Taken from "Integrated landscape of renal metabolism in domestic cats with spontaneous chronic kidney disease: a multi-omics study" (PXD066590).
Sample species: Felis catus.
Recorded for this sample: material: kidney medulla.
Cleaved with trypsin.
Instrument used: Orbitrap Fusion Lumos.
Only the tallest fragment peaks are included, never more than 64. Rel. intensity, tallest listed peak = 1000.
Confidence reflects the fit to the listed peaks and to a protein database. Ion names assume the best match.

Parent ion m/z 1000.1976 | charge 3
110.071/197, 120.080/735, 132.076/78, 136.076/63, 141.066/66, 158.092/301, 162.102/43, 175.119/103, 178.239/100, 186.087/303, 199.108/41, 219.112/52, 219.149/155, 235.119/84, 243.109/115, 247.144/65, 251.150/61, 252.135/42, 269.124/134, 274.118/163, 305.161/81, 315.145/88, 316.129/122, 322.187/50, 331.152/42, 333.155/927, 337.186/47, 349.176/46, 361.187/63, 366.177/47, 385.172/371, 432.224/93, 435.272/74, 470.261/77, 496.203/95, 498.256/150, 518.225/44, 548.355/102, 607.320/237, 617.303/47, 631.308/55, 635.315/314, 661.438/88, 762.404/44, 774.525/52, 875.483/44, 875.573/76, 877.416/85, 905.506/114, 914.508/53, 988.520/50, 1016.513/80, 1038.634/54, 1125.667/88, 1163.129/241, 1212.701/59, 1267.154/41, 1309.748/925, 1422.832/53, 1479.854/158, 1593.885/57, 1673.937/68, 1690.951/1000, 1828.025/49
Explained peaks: [(175.119, "y1"), (322.187, "y2"), (435.272, "y3"), (548.355, "y4"), (661.438, "y5"), (774.525, "y6"), (875.573, "y7"), (1038.634, "y8"), (1125.667, "y9"), (1212.701, "y10"), (1309.748, "y11"), (1422.832, "y12"), (1479.854, "y13"), (1593.885, "y14"), (1690.951, "y15"), (1828.025, "y16"), (914.508, "y16^2"), (1163.129, "y21^2"), (186.087, "b2"), (333.155, "b3"), (432.224, "b4"), (1673.937, "y15-NH3"), (905.506, "y16-H2O^2"), (315.145, "b3-H2O"), (316.129, "b3-NH3"), (158.092, "a2"), (305.161, "a3"), (199.108, "int(PT)"), (219.112, "int(AF)"), (219.149, "int(FV-CO)"), (235.119, "int(HP)"), (243.109, "int(NQ)"), (247.144, "int(FV)"), (251.150, "int(LH)"), (269.124, "int(PNG)"), (361.187, "int(FVN)"), (366.177, "int(DLH)"), (385.172, "int(PTAD)"), (498.256, "int(PTADL)"), (635.315, "int(PTADLH)"), (110.071, "imm H"), (120.080, "imm F"), (136.076, "imm Y")]
First choice: NAFVNQPTADLHPNGLPSSYTIILLFR
Conf.: 0.99
Lower-ranked matches: nothing close
Chemical formula: C138H212N36O39; Theoretical neutral mass: 2997.5712 Da; Precursor mass error: -0.1 ppm; Explained intensity: 84%; Bond coverage: 20 of 26; Protein: Collagen type XII alpha 1 chain (COL12A1, A0ABI7XGY5); Precursor neutral mass: 2997.571 Da; Order not shown by the fragments: N1-A2, N5-Q6, P7-L11